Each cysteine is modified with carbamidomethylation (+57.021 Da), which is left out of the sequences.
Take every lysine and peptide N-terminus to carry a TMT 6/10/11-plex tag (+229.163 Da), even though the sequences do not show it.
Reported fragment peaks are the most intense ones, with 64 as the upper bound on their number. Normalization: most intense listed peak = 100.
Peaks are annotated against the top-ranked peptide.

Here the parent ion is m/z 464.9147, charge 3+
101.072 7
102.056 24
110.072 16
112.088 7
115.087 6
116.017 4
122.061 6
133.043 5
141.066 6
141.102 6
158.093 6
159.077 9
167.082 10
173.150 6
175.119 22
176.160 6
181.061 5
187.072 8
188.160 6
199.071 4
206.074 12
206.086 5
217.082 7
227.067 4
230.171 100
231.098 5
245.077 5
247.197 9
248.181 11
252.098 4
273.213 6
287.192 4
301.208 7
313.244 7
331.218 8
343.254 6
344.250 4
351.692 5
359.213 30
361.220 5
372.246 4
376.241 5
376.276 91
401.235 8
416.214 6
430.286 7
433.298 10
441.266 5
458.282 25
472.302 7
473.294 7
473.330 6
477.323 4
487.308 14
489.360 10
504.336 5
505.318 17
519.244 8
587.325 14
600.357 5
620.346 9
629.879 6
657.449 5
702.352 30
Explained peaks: y1 at 376.28; y2 at 505.32; y3 at 620.35; b1 at 359.21; b2 at 458.28; b3 at 587.33; b4 at 702.35; y2-H2O at 487.31; a1 at 331.22; a2 at 430.29; imm E at 102.06; cleaved tag at 230.17
Rank 1: EVEDADEK
Probability: 0.99
Molecular formula: C53[13C]8H99N11[15N]2O23 | Error: +2.6 ppm | Matched intensity: 51% | Backbone bonds with an ion: 7 of 7 | From protein: 17S U2 SnRNP complex component HTATSF1 (HTATSF1, O43719) | Residues whose order the peaks leave open: none

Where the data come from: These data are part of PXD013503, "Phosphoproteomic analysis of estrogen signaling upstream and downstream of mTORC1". Sample from Homo sapiens. Sample details: strain: MCF-7; material: cells; mixed conditions: estrogen; estrogen plus rapamycin. These spectra were measured on Q Exactive.